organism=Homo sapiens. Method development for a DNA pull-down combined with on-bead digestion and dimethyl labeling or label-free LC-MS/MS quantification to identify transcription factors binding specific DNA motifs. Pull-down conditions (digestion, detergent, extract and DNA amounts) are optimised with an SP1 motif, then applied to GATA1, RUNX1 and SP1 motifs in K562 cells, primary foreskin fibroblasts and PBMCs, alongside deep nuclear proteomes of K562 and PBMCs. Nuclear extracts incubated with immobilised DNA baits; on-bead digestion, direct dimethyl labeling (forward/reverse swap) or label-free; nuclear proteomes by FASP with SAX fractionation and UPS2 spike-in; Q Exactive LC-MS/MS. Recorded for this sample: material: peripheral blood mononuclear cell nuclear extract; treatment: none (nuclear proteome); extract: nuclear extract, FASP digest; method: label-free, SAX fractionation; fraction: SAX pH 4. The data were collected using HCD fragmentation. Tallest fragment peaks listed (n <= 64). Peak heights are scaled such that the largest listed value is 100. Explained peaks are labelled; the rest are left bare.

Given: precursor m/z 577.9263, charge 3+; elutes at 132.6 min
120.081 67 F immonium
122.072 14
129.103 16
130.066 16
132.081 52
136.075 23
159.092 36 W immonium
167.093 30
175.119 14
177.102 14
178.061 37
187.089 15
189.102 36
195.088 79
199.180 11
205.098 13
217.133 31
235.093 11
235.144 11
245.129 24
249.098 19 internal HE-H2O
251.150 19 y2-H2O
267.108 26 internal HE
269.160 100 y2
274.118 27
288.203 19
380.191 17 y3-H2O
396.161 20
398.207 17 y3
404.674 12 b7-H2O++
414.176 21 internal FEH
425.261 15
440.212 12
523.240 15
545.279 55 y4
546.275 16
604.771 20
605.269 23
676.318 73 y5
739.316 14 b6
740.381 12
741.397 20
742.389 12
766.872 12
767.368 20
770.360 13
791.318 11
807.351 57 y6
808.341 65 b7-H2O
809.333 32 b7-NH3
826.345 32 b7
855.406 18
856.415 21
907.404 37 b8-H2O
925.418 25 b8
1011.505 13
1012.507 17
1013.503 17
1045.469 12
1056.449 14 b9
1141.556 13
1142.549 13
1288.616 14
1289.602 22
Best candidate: WTHEQGSVMMFEHL, 0.99
Modifications: none | Calculated mass: 1730.7545 Da | Bond coverage: 7 of 13 | Organism: Homo sapiens